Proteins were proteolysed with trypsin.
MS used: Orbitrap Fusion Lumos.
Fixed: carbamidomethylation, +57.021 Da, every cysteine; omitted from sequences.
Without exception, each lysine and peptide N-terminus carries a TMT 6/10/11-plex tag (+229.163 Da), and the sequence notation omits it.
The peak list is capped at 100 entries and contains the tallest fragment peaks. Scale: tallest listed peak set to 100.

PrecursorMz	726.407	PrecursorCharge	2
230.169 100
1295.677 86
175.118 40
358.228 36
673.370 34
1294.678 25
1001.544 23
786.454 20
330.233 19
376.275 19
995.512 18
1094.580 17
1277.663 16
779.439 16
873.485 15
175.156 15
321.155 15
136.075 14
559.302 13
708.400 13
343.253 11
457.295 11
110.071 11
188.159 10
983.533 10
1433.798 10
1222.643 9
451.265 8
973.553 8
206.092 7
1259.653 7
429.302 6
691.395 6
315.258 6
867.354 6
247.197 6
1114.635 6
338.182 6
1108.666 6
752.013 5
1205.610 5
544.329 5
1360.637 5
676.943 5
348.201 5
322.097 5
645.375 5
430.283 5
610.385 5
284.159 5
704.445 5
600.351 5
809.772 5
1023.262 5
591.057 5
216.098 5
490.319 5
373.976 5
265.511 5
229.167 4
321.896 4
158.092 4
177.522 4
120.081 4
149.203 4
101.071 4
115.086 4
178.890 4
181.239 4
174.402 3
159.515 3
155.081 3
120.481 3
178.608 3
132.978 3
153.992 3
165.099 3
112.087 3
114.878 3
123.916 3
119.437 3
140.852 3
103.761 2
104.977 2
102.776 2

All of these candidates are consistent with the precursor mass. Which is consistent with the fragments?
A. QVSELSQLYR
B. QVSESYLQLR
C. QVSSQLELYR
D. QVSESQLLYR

The answer is A. b and y ions matched: 14 for A, 8 for B, 10 for C and 12 for D.

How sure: 99%
Peaks accounted for:
imm(Q)	101.071
imm(R-17)	112.087
imm(Y)	136.075
y1-17	158.092
y1	175.118
whole tag	230.169
y2-17	321.155
a1	330.233
y2	338.182
b1	358.228
a2	429.302
y3	451.265
b2	457.295
b3	544.329
a4	645.375
b4	673.370
y6	779.439
b5	786.454
b6	873.485
a7	973.553
b7-18	983.533
y8	995.512
b7	1001.544
y9	1094.580
b8	1114.635